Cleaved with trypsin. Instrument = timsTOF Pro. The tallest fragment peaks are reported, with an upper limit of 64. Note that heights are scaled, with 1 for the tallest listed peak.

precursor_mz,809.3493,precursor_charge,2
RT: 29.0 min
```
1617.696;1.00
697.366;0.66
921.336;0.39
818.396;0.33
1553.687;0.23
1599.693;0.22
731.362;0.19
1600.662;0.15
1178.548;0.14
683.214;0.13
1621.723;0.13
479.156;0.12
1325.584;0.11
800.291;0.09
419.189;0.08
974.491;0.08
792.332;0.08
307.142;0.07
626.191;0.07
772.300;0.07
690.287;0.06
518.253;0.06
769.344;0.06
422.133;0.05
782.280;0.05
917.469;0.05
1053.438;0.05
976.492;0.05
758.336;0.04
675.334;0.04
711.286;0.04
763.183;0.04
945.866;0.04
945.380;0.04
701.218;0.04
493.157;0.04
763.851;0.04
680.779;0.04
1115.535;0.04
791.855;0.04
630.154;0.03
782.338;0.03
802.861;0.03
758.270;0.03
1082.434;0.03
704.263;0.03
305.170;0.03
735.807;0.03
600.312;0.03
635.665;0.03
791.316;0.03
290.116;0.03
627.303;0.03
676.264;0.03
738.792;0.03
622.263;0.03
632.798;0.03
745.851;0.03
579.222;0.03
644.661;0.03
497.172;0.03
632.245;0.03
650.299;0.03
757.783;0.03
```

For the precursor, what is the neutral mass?
1616.684 Da [(m/z − 1.00728) × 2].

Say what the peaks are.
  419.189 y3
  518.253 y4
  731.362 y7
  818.396 y8
  917.469 y9
  974.491 y10
  1178.548 y12
  1325.584 y13
  497.172 b4
  701.218 b6
  800.291 b7
  735.807 y14-H2O++
  422.133 b3-H2O
  479.156 b4-H2O
  626.191 b5-H2O
  683.214 b6-H2O
  782.280 b7-H2O
  1082.434 b11-H2O
  772.300 a7
  1617.696 prec

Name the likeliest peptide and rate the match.
EYM[Oxidation]GM[Oxidation]GVSGGVVDER (prob. 99%)